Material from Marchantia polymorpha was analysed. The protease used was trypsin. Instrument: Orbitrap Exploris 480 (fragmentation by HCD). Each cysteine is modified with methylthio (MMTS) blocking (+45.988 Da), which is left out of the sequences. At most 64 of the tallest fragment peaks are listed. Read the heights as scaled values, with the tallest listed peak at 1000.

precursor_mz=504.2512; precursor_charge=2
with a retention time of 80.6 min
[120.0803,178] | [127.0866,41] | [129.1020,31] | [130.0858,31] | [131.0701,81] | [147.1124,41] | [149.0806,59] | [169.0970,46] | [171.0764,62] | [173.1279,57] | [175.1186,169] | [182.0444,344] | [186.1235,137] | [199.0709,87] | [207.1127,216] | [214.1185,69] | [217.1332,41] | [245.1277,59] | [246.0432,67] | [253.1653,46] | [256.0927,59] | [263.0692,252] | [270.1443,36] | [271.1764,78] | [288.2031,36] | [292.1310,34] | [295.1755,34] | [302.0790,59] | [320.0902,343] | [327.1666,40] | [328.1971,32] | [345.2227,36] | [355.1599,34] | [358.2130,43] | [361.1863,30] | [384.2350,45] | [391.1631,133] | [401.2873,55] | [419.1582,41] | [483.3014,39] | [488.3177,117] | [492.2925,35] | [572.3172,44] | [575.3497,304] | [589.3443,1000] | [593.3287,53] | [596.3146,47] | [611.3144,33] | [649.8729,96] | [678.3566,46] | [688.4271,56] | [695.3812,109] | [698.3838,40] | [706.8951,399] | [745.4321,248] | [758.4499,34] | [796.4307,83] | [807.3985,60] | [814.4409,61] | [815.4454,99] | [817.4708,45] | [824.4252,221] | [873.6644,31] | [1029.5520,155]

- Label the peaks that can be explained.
  - y1 +R, 175.1186
- y3 +LG, 345.2227
- y4 +F, 492.2925
- y5 +P, 589.3443
- y5^2+, 295.1755
- y7 +GV, 745.4321
- b2 +DM[Oxidation], 263.0692
- b3 +G, 320.0902
- b4 +V, 419.1582
- y3-NH3, 328.1971
- y5-NH3, 572.3172
- b2-CH4SO, 199.0709
- b3-CH4SO, 256.0927
- b3-H2O, 302.0790
- b4-CH4SO, 355.1599
- a4, 391.1631
- internal PFL, 358.2130
- imm F, 120.0803

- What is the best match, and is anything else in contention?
  1. DM[Oxidation]GVPFLGR (prob. 98%)
Probable co-eluting peptide: VNIRPDEISSIIR/3 at m/z 504.62, with b2 214.1185, y2 288.2031, y3 401.2873, b4 483.3014, y4 488.3177, y5 575.3497, b6 695.3812, y7 817.4708, b7 824.4252, y9 1029.5520